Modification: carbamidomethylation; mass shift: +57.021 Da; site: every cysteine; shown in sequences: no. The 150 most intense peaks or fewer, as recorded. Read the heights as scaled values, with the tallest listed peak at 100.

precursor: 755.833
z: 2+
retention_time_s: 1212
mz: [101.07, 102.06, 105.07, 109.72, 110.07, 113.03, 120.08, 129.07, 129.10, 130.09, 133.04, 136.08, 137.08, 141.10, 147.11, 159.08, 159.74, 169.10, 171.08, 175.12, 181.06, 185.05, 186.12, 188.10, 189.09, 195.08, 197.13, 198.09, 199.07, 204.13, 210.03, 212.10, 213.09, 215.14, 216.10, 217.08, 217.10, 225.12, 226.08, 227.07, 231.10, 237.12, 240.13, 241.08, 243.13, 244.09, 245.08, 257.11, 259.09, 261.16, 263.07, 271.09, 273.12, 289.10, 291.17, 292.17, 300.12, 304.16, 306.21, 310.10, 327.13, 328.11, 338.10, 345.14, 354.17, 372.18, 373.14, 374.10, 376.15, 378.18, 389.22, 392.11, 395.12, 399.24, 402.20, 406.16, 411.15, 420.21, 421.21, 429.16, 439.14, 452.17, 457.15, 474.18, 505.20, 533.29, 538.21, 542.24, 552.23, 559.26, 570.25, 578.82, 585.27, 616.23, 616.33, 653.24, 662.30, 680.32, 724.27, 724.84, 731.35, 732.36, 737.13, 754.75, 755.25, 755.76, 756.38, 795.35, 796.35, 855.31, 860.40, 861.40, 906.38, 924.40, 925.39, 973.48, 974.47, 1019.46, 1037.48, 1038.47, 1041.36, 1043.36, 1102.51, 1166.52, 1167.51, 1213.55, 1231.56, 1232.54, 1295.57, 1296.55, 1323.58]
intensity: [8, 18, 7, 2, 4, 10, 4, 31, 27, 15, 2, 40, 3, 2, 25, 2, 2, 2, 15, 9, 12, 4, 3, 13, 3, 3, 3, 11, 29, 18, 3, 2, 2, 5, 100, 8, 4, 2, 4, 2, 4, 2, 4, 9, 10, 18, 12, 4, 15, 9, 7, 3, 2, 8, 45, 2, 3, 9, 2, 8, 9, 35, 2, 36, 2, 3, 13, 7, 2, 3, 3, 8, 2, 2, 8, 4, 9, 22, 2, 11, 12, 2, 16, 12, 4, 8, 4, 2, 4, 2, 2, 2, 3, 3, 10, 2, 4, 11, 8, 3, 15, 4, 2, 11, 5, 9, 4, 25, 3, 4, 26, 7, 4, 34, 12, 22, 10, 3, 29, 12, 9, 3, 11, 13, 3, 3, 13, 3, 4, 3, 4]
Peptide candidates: {"TNEELEDM(+15.99)LESGK": 0.99}
Mods: oxidation on M8
Elemental formula: C60H99N15O28S
Theoretical neutral mass: 1509.6505 Da
Backbone bonds with an ion: 11 of 12
Protein match: Syntaxin-1B (STX1B, P61266)
Neutral mass: 1509.651 Da
What each peak is: {"147.11": "y1", "204.13": "y2", "291.17": "y3", "420.21": "y4", "533.29": "y5", "680.32": "y6", "795.35": "y7", "924.40": "y8", "1037.48": "y9", "1166.52": "y10", "1295.57": "y11", "216.10": "b2", "345.14": "b3", "474.18": "b4", "129.10": "y1-H2O", "130.09": "y1-NH3", "186.12": "y2-H2O", "402.20": "y4-H2O", "616.33": "y6-CH4SO", "731.35": "y7-CH4SO", "860.40": "y8-CH4SO", "906.38": "y8-H2O", "973.48": "y9-CH4SO", "1019.46": "y9-H2O", "198.09": "b2-H2O", "199.07": "b2-NH3", "327.13": "b3-H2O", "328.11": "b3-NH3", "457.15": "b4-NH3", "188.10": "a2", "189.09": "internal-ES-CO", "215.14": "internal-EL-CO", "217.08": "internal-ES", "225.12": "internal-EL-H2O", "226.08": "internal-NE-H2O", "227.07": "internal-ED-H2O", "231.10": "internal-EE-CO", "241.08": "internal-EE-H2O", "243.13": "internal-EL", "244.09": "internal-NE", "245.08": "internal-ED", "259.09": "internal-EE", "263.07": "internal-DM(+15.99)", "373.14": "internal-NEE", "374.10": "internal-EDM(+15.99)-H2O", "376.15": "internal-DM(+15.99)L", "392.11": "internal-EDM(+15.99)", "505.20": "internal-LEDM(+15.99)", "102.06": "E immonium", "217.10": "b2 isotope", "292.17": "y3 isotope", "421.21": "y4 isotope", "732.36": "y7-CH4SO isotope", "861.40": "y8-CH4SO isotope"}

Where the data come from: The sample under study is from Homo sapiens. Sample conditions: run type: fraction series; material: post-mortem brain tissue; clinical group: dementia; fraction: ERLIC fraction 16. Peptides were fragmented with HCD.